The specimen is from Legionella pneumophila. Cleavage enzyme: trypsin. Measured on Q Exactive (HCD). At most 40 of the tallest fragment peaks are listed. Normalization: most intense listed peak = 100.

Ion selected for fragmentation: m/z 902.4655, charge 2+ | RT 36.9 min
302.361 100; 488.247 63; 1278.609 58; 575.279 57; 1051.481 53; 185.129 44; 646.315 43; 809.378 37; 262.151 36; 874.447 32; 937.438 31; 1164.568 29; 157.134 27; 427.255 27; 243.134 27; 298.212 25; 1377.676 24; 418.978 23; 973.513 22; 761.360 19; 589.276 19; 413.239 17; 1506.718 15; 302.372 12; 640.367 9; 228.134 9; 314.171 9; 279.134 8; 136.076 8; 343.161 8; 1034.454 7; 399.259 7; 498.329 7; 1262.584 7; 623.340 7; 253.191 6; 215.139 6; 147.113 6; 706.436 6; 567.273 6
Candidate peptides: {"LAIEVNLNQYASPESR": 0.99}
Mass error: +0.1 ppm | Share of listed intensity explained: 71% | Cleavages seen: 12 of 15 | Order not shown by the fragments: L1-A2, P13-E14, S15-R16
Fragment ions: 262.15 y2 | 488.25 y4 | 575.28 y5 | 646.32 y6 | 809.38 y7 | 937.44 y8 | 1051.48 y9 | 1164.57 y10 | 1278.61 y11 | 1377.68 y12 | 1506.72 y13 | 185.13 b2 | 298.21 b3 | 427.26 b4 | 640.37 b6 | 1034.45 y9-NH3 | 623.34 b6-NH3 | 157.13 a2 | 399.26 a4 | 215.14 int. IE-CO | 228.13 int. NL | 243.13 int. IE | 314.17 int. AIE | 343.16 int. EVN | 413.24 int. AIEV | 136.08 Imm-Y